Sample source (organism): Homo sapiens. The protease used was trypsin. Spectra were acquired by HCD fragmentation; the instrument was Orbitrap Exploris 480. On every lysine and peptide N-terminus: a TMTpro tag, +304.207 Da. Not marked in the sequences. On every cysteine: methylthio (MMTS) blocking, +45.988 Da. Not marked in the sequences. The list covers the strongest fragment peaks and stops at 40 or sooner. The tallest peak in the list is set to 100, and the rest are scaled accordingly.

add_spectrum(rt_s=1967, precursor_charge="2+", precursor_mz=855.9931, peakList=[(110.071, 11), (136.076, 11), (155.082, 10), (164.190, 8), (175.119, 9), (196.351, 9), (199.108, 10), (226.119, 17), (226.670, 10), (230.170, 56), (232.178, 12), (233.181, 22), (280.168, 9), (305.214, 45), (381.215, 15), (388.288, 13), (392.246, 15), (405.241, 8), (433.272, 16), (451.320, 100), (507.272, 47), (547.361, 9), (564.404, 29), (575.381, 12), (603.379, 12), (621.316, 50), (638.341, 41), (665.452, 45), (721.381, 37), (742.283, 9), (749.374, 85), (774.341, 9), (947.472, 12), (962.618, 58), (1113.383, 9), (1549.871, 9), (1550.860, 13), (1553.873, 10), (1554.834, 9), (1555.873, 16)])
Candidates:
1. SDNQPTVTIK [near certain]
Modifications: only the fixed ones | Elemental formula: C62[13C]14H129N15[15N]4O24 | Explained intensity: 59% | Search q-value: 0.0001 | From protein: Endoplasmic reticulum chaperone BiP (HSPA5, P11021) | Location: 455-464 | Precursor neutral mass: 1709.972 Da | Specificity: one end was not made by the enzyme | Residues whose order the peaks leave open: P5-T6
Peaks accounted for:
  451.320 y(1)+
  564.404 y(2)+
  665.452 y(3)+
  962.618 y(6)+
  392.246 b(1)+
  507.272 b(2)+
  621.316 b(3)+
  749.374 b(4)+
  947.472 b(6)+
  721.381 a(4)+
  199.108 internal PT
  226.119 internal QP
  305.214 intact tag